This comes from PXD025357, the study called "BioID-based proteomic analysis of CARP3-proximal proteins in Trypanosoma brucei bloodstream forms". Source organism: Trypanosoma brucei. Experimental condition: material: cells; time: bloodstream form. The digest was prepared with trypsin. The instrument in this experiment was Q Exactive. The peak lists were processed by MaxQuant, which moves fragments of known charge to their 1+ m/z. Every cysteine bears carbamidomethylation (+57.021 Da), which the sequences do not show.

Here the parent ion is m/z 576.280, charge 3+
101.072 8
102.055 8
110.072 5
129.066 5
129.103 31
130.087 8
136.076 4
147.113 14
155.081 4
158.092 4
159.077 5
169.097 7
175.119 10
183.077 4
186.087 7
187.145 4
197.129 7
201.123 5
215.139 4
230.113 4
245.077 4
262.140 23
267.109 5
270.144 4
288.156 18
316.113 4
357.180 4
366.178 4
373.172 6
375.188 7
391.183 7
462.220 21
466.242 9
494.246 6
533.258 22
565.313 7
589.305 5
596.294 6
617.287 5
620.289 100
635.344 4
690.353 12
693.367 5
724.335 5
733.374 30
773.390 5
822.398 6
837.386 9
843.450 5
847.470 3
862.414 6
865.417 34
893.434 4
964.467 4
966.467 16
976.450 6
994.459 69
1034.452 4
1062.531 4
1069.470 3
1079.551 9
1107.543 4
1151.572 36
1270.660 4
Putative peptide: AKEHVGAGDEISAAEDK (prob. 99%)
Monoisotopic mass: 1725.8170 Da; Share of listed intensity explained: 70%; Bonds covered: 11 of 16; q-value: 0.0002; Neutral mass: 1725.818 Da; Order taken from the database: A1-H4, G6-A7, G8-D9
What each peak is: 147.113 -> y1, 262.140 -> y2, 391.183 -> y3, 462.220 -> y4, 533.258 -> y5, 620.289 -> y6, 733.374 -> y7, 862.414 -> y8, 466.242 -> b4, 565.313 -> b5, 693.367 -> b7, 865.417 -> b9, 994.459 -> b10, 1107.543 -> b11, 129.103 -> y1-H2O, 130.087 -> y1-NH3, 373.172 -> y3-H2O, 976.450 -> b10-H2O, 966.467 -> a10, 1079.551 -> a11, 101.072 -> internal-GA-CO, 129.066 -> internal-GA, 159.077 -> internal-SA, 186.087 -> internal-GAG, 201.123 -> internal-IS, 230.113 -> internal-SAA, 245.077 -> internal-DE, 267.109 -> internal-EH, 316.113 -> internal-AED, 366.178 -> internal-EHV, 102.055 -> immonium E, 110.072 -> immonium H